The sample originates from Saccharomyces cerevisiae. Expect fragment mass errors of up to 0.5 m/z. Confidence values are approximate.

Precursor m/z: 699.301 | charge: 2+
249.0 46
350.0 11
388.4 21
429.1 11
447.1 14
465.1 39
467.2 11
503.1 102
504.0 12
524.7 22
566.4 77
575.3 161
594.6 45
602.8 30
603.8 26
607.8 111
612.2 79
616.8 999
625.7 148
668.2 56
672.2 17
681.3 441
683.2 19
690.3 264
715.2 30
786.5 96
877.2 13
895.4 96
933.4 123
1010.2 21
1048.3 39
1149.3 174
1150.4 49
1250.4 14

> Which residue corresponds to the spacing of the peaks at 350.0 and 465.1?
It works out to 115.1, which fits aspartate (D) (residue mass 115.0).

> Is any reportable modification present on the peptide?
Yes, as follows: a TMT 6/10/11-plex tag on the N-terminus and oxidation on M7.

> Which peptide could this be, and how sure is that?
{"[TMT6plex]-SADPDAM[Oxidation]DTTE": "99%"}

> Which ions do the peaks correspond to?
[(249.0, "y2"), (350.0, "y3"), (465.1, "y4"), (612.2, "y5"), (895.4, "y8"), (1010.2, "y9"), (388.4, "b2"), (503.1, "b3"), (715.2, "b5"), (786.5, "b6"), (933.4, "b7"), (1048.3, "b8"), (1149.3, "b9"), (1250.4, "b10"), (447.1, "y4-H2O"), (690.3, "parent-H2O(2+)"), (504.0, "b3+i"), (1150.4, "b9+i")]

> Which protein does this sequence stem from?
RuvB-like protein 2 (RVB2, Q12464), residues 461 to 471.

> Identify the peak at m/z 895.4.
That's y8 at m/z 895.4, in other words the last 8 residues (PDAMDTTE), charge 1+.

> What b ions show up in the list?
b2, b3, b5, b6, b7, b8, b9 and b10.

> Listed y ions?
y2, y3, y4, y5, y8 and y9.